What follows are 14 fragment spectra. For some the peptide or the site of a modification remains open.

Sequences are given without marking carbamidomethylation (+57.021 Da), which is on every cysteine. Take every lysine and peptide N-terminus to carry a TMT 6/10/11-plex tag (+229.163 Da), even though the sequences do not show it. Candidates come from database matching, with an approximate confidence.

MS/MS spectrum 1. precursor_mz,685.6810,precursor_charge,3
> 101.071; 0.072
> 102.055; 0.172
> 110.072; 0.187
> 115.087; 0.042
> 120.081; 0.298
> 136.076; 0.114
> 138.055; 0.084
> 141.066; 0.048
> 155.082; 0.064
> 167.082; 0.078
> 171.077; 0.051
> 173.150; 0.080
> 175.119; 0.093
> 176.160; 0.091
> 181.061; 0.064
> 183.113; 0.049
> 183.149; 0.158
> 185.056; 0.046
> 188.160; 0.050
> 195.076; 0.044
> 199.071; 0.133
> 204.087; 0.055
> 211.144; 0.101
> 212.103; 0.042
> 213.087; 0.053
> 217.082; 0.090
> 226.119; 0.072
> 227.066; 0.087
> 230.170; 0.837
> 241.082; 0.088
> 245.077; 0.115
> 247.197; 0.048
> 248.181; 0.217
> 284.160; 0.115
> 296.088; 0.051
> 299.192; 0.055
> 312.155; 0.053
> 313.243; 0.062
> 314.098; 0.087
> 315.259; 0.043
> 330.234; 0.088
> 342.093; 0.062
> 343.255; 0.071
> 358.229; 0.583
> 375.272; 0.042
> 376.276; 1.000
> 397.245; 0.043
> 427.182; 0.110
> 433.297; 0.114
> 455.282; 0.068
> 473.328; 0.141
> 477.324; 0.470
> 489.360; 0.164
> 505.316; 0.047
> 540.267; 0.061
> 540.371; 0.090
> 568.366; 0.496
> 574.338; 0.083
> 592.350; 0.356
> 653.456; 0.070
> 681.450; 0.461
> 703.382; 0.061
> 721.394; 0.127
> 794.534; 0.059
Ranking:
1. QPLLLS[+79.9663]EDEEDTK 0.99
Modifications: phosphorylation on S6
Monoisotopic mass: 2054.0226 Da
Share of listed intensity explained: 63%
Order taken from the database: S6-E9
Fragment ions:
101.071  imm(Q)
102.055  imm(E)
183.149  int. PL-CO
199.071  int. DT-H2O
211.144  int. PL
217.082  int. DT
227.066  int. ED-H2O
230.170  tag ion
245.077  int. ED
330.234  a1
358.229  b1
376.276  y1
455.282  b2
477.324  y2
540.371  a3
568.366  b3
574.338  y3-H2O
592.350  y3
653.456  a4
681.450  b4
703.382  y4-H2O
721.394  y4
794.534  b5

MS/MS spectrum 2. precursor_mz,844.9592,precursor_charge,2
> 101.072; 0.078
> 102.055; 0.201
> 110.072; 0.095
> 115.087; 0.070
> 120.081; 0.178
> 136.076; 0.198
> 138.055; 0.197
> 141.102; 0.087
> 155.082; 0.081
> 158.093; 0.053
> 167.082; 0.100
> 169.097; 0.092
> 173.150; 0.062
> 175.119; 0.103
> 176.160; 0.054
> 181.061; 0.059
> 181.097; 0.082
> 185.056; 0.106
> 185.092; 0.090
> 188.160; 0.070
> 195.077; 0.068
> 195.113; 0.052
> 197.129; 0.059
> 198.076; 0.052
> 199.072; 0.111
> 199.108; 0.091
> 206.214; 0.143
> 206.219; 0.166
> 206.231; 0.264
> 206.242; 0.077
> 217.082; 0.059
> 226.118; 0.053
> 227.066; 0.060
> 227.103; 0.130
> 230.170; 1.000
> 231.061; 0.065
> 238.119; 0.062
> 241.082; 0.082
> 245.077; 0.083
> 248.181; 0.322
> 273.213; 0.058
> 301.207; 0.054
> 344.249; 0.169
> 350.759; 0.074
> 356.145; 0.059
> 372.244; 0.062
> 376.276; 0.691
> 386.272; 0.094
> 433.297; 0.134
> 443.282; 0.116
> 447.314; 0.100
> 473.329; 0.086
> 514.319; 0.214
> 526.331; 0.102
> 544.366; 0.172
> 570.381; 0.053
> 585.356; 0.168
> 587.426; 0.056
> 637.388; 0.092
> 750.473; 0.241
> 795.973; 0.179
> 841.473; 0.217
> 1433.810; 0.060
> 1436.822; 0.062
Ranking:
1. RAS[+79.9663]LSDIGFGK 0.50
2. RASLS[+79.9663]DIGFGK 0.45
Same sequence; the site is what is uncertain.
Fragment ions for the leading candidate:
120.081  imm(F)
230.170  tag ion
376.276  y1
386.272  b1
433.297  y2
526.331  b3-H3PO4
637.388  y4
750.473  y5
795.973  p-H3PO4^2
841.473  b6-H3PO4

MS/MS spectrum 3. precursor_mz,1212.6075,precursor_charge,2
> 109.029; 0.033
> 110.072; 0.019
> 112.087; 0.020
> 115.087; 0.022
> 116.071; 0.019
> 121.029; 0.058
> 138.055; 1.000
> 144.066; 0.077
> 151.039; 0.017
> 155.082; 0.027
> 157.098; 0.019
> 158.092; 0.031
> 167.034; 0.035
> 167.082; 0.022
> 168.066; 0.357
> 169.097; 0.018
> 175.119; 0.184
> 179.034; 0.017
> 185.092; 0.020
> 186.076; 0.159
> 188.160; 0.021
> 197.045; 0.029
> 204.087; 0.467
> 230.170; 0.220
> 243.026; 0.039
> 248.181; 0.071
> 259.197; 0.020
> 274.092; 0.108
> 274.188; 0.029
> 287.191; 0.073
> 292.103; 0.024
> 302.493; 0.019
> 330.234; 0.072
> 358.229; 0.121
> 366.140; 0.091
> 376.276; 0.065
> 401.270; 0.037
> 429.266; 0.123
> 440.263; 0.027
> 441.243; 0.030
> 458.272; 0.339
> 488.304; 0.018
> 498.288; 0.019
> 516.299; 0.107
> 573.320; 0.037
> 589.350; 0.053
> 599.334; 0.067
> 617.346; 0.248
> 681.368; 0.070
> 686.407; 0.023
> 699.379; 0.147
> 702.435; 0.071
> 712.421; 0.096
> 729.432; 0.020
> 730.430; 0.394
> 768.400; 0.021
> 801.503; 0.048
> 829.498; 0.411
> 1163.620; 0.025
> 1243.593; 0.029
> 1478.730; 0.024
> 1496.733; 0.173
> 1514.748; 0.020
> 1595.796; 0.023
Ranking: no peptide assigned

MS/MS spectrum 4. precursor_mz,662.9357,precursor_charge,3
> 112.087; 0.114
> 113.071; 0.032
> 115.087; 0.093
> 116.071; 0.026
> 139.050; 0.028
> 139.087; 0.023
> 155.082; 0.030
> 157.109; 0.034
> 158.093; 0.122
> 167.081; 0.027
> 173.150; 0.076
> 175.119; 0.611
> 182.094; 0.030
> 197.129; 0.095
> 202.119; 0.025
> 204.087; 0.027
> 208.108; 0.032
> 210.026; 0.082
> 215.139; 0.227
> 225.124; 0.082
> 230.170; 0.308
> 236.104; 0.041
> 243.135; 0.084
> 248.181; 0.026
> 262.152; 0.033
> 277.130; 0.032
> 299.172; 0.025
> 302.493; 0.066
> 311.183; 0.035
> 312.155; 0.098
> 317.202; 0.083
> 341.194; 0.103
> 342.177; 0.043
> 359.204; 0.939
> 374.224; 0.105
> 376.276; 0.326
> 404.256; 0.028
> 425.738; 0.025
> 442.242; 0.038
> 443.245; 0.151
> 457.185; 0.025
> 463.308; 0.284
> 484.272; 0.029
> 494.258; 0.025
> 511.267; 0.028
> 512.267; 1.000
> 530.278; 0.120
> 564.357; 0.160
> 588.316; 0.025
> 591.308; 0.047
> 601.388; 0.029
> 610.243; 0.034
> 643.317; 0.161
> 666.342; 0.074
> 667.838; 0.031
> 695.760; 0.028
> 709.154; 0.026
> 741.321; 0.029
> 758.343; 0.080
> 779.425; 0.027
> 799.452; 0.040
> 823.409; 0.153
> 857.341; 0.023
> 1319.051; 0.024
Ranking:
1. SGS[+79.9663]S[+79.9663]PGLRDGSGT[+79.9663]PSR 0.90
2. SGS[+79.9663]S[+79.9663]PGLRDGS[+79.9663]GTPSR 0.05
Same sequence; the site is what is uncertain.
Modifications: phosphorylation on S3, phosphorylation on S4 and phosphorylation on T13
Monoisotopic mass: 1985.7849 Da
Share of listed intensity explained: 44%
Order taken from the database: S3-T13
Fragment ions for the leading candidate:
112.087  imm(R-NH3)
157.109  y1-H2O
158.093  y1-NH3
175.119  y1
230.170  tag ion
262.152  y2
317.202  b1
341.194  y3-H2O
342.177  y3-NH3
359.204  y3
374.224  b2
442.242  y4-H3PO4
443.245  b3-H3PO4
591.308  y12-H3PO4^2
610.243  b4-H3PO4
643.317  y7-H3PO4
758.343  y8-H3PO4

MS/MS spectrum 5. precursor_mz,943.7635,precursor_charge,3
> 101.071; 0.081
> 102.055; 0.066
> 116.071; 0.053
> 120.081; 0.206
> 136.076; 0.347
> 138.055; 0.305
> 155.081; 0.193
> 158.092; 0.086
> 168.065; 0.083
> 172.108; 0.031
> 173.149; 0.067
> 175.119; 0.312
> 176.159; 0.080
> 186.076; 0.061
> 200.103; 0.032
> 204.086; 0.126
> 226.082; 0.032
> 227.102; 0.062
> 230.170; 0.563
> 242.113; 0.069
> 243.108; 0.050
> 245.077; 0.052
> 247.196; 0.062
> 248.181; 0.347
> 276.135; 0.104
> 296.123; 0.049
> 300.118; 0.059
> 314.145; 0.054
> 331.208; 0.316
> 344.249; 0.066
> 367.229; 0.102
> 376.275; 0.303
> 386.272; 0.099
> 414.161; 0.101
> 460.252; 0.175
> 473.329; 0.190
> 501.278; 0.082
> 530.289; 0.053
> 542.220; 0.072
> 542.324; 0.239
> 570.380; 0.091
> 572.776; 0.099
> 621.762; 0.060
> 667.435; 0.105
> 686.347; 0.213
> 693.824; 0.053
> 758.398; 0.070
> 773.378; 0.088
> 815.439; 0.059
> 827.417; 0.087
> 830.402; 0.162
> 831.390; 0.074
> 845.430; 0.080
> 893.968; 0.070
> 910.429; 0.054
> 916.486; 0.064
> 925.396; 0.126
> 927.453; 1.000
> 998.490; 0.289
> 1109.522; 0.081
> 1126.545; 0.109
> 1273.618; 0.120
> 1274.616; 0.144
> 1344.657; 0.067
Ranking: no confident match

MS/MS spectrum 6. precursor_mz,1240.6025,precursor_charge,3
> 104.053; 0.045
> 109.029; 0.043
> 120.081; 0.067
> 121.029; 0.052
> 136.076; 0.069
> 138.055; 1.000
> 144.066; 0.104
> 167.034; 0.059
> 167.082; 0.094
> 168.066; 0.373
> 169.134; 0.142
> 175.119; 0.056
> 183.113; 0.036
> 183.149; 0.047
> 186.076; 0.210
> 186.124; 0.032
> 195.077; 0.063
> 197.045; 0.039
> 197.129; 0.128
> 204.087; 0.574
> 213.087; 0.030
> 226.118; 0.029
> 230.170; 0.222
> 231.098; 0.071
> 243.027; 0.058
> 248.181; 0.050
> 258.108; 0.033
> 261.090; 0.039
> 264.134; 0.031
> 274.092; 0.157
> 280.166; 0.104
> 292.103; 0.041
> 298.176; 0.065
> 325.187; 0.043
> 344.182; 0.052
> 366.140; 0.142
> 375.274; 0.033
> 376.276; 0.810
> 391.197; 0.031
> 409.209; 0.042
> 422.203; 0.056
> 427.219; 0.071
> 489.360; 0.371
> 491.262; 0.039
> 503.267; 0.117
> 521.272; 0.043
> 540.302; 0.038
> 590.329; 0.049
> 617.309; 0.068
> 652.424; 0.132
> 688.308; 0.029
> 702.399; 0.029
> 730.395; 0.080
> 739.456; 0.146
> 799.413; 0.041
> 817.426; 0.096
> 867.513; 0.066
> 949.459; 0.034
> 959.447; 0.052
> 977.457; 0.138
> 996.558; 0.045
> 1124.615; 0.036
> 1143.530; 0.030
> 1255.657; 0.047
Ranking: unassigned

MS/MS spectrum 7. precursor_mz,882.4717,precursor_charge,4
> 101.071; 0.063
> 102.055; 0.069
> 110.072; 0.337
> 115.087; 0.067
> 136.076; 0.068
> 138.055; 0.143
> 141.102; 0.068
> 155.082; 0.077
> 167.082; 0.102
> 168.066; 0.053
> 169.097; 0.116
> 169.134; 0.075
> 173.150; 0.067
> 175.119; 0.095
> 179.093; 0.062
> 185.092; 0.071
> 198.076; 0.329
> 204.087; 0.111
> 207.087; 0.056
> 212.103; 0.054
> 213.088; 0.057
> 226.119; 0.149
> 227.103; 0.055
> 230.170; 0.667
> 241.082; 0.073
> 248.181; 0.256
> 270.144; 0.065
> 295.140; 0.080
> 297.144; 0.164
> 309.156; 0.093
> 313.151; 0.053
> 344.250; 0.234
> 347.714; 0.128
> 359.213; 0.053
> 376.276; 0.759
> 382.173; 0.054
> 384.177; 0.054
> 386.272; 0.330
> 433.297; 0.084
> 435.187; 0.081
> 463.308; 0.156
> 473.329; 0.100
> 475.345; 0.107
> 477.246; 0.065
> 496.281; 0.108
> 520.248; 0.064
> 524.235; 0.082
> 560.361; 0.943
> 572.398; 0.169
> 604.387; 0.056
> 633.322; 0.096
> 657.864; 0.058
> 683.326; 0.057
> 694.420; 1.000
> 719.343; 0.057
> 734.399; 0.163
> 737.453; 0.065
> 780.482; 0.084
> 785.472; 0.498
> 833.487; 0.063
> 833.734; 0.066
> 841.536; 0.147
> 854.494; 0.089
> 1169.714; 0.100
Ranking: no peptide assigned

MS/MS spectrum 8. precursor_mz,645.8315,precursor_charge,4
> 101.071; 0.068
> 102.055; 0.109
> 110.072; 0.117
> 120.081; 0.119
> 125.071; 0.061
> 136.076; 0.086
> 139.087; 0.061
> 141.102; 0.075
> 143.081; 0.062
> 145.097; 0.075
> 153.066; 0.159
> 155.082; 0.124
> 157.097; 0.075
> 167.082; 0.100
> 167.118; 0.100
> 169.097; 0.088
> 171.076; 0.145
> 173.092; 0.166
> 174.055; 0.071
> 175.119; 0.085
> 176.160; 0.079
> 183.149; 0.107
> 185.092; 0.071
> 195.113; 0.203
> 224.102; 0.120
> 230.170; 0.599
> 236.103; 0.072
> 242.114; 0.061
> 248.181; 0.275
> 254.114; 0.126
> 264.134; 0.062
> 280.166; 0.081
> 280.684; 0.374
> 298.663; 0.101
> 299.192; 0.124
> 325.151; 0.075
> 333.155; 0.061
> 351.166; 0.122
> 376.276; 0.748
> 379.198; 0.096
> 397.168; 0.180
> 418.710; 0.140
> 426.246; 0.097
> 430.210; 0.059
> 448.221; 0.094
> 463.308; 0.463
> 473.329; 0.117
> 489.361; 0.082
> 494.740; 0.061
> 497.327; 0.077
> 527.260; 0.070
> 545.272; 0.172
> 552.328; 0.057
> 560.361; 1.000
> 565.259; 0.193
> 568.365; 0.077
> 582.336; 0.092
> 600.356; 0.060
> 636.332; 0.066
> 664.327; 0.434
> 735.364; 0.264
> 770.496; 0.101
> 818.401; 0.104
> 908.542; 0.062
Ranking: not identified

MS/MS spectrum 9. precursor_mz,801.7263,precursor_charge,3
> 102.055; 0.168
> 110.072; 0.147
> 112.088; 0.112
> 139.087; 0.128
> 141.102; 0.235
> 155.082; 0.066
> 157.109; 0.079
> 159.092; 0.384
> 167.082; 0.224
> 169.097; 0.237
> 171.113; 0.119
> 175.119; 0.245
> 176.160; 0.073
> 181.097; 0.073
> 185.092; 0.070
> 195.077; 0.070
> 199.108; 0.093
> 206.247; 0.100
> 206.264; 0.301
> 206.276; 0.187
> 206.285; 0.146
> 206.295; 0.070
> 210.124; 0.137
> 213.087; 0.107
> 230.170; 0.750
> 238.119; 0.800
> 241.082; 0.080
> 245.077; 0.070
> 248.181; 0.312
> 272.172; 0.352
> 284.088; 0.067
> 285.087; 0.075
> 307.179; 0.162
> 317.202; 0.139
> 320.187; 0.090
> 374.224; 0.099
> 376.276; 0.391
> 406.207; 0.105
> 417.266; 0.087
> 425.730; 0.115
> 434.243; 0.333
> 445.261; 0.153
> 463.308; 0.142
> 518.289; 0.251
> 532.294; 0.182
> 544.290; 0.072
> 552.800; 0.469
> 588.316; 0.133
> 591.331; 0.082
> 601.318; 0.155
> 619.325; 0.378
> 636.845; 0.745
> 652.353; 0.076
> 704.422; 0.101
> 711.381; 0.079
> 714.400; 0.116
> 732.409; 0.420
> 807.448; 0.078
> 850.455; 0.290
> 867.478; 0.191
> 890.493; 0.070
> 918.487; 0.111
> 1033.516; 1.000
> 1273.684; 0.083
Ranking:
1. SGASSLWDPAS[+79.9663]PAPTSGPRPR 0.99
Modifications: phosphorylation on S11
Monoisotopic mass: 2402.1583 Da
Share of listed intensity explained: 66%
Order taken from the database: P9-S11, P12-A13, P14-R19
Fragment ions:
112.088  imm(R-NH3)
141.102  int. PA-CO
155.082  int. GP
157.109  y1-H2O
159.092  imm(W)
169.097  int. PA
171.113  int. PT-CO
175.119  y1
181.097  int. PT-H2O
185.092  int. DP-CO
199.108  int. PT
213.087  int. DP
230.170  tag ion
272.172  y2
317.202  b1
374.224  b2
417.266  a3
425.730  y8-NH3^2
434.243  y8^2
445.261  b3
518.289  y10^2
532.294  b4
552.800  y11-H3PO4^2
588.316  y12-H3PO4^2
591.331  a5
601.318  b5-H2O
619.325  b5
636.845  y13-H3PO4^2
652.353  y6-NH3
704.422  a6
714.400  b6-H2O
732.409  b6
850.455  y8-NH3
867.478  y8
890.493  a7
918.487  b7
1033.516  b8

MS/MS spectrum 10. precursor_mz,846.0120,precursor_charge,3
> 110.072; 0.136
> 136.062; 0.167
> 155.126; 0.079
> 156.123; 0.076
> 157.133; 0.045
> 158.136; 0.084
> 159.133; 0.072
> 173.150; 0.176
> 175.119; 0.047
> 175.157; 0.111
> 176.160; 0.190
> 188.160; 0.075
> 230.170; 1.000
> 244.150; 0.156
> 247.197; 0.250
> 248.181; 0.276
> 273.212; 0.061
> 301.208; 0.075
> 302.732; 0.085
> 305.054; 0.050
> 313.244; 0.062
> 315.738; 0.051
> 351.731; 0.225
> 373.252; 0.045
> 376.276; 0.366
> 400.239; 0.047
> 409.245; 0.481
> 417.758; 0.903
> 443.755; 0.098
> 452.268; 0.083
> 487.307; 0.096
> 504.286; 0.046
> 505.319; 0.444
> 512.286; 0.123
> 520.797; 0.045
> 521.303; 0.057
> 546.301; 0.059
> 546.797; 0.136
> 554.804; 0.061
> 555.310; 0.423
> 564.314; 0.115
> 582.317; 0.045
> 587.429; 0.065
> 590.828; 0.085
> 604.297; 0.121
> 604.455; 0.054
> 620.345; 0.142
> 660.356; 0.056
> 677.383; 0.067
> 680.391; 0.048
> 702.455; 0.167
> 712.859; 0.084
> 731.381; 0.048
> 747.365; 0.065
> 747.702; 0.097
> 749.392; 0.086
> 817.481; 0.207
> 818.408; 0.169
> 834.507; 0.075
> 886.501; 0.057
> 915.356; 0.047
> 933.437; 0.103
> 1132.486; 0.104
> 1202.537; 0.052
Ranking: no peptide assigned

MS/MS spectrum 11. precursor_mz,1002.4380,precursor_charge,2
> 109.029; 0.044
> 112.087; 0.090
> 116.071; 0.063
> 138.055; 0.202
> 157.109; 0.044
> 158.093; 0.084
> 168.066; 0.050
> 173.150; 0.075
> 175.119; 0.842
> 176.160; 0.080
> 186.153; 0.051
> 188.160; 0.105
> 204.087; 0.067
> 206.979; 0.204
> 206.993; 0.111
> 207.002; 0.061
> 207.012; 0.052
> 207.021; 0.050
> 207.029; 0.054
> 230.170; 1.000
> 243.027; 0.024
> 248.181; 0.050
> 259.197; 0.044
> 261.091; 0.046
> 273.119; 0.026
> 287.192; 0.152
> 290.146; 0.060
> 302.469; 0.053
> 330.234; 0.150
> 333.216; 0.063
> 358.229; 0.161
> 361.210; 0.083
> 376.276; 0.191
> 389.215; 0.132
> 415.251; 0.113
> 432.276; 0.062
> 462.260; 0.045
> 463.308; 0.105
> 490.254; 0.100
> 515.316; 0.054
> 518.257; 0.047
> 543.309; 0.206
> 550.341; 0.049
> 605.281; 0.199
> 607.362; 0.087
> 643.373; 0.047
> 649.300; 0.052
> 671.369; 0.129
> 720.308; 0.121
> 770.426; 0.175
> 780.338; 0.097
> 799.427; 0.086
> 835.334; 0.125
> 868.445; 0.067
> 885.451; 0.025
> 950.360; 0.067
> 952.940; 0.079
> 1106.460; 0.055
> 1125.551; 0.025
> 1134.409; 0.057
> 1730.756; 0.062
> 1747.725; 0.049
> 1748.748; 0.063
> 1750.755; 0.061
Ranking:
1. GAGQQQS[+79.9663]QEMMEVDR via the M+1 peak 0.90
Modifications: phosphorylation on S7
Monoisotopic mass: 2001.8488 Da
Share of listed intensity explained: 55%
Order taken from the database: S7-E9
Fragment ions:
112.087  imm(R-NH3)
157.109  y1-H2O
158.093  y1-NH3
175.119  y1
230.170  tag ion
259.197  a1
273.119  y2-NH3
287.192  b1
290.146  y2
330.234  a2
358.229  b2
389.215  y3
415.251  b3
515.316  a4
518.257  y4
543.309  b4
643.373  a5
649.300  y5
671.369  b5
780.338  y6
799.427  b6
868.445  b7-H3PO4
952.940  p-H3PO4^2
1106.460  y9-H3PO4
1125.551  b9-H3PO4
1730.756  b14-H3PO4

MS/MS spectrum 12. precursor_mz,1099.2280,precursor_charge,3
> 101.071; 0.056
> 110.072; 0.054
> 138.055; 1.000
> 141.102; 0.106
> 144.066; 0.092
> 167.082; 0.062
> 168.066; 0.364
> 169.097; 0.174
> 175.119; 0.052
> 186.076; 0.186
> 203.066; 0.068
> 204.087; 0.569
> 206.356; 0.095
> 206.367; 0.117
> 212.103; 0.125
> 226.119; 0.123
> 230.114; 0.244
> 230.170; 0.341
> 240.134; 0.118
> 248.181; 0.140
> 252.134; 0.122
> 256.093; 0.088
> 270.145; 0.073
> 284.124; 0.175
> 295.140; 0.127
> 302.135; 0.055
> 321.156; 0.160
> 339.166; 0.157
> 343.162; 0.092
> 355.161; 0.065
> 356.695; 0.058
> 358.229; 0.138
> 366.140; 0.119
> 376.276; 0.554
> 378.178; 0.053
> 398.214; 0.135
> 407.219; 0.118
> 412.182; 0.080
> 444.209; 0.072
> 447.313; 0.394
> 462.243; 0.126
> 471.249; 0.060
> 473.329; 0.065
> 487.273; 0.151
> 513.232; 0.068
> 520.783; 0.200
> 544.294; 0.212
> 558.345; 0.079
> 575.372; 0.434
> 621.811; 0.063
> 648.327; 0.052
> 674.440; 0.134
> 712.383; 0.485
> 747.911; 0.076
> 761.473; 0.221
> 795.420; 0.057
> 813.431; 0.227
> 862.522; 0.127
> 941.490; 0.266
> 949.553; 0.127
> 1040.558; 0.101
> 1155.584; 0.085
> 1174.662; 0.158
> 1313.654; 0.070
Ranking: none found

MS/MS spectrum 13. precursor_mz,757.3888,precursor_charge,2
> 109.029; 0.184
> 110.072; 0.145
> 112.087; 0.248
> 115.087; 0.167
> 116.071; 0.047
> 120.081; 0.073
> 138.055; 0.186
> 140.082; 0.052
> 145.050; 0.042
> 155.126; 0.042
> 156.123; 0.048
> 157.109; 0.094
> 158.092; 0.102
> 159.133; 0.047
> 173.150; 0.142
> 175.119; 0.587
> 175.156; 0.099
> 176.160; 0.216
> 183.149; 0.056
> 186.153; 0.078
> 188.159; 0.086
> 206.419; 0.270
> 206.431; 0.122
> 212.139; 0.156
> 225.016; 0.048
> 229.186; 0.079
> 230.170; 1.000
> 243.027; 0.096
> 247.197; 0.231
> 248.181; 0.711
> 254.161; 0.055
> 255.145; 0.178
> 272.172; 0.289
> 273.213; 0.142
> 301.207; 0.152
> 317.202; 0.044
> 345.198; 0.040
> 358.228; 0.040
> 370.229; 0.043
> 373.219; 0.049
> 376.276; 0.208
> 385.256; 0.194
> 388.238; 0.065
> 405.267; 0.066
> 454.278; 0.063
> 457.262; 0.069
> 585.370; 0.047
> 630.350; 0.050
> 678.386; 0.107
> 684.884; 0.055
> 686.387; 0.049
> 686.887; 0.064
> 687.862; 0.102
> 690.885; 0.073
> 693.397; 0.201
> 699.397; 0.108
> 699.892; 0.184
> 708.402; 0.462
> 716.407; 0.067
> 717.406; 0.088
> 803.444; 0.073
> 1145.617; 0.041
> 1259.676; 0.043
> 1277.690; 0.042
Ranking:
1. ASS[+79.9663]RSPVFTPR 0.70
2. ASSRS[+79.9663]PVFTPR 0.15
3. AS[+79.9663]SRSPVFTPR 0.10
Same sequence; the site is what is uncertain.
Fragment ions for the leading candidate:
112.087  imm(R-NH3)
120.081  imm(F)
157.109  y1-H2O
158.092  y1-NH3
175.119  y1
230.170  tag ion
254.161  y2-H2O
255.145  y2-NH3
272.172  y2
273.213  a1
301.207  b1
370.229  b2-H2O
373.219  y3
388.238  b2
457.262  b3-H3PO4
708.402  p-H3PO4^2
716.407  y6
803.444  y7

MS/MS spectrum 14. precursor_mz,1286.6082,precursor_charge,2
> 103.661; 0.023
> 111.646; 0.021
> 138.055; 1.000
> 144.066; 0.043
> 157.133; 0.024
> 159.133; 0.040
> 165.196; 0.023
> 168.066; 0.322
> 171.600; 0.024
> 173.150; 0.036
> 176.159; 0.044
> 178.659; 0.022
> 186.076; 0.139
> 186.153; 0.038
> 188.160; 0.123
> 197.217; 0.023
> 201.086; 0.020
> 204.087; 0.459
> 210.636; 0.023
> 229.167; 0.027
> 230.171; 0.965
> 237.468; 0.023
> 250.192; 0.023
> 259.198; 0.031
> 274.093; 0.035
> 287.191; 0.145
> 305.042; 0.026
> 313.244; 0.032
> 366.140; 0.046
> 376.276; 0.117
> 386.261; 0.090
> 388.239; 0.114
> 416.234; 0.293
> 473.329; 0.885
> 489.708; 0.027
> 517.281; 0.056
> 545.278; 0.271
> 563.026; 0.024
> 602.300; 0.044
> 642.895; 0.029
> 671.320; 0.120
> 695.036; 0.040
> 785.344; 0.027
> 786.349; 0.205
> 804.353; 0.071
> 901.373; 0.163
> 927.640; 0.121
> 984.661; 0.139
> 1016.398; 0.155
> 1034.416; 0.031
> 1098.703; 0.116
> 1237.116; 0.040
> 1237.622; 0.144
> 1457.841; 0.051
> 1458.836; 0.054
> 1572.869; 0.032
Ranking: unknown

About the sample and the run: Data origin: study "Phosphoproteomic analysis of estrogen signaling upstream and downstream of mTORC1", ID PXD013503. Sample source (organism): Homo sapiens. Note that the instrument was Q Exactive.